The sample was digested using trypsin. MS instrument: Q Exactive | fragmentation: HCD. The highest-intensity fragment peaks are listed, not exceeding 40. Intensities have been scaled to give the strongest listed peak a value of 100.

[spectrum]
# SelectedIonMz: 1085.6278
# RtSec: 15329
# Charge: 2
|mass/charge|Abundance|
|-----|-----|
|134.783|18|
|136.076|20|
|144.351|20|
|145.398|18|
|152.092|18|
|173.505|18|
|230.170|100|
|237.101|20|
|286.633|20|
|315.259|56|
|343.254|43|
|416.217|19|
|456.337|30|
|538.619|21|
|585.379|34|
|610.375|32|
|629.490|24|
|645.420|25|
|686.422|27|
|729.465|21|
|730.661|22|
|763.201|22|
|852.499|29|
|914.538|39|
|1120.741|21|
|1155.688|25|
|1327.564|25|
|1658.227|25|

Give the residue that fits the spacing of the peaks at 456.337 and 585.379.
The spacing comes out at 129.042. That corresponds to glutamate (E), residue mass 129.043.

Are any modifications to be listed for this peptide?
Yes. The peptide carries the following: a TMT 6/10/11-plex tag on the N-terminus and a TMT 6/10/11-plex tag on K14.

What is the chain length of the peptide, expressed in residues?
14 residues long.

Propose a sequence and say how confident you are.
[TMT6plex]-LLETIDQLYLEYAK[TMT6plex] [firm]

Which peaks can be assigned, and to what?
intact tag 230.170 | a1 315.259 | b1 343.254 | b6 914.538 | b3 585.379 | y3 610.375 | b2 456.337 | y5 852.499 | b4 686.422 | b8 1155.688 | imm. Y 136.076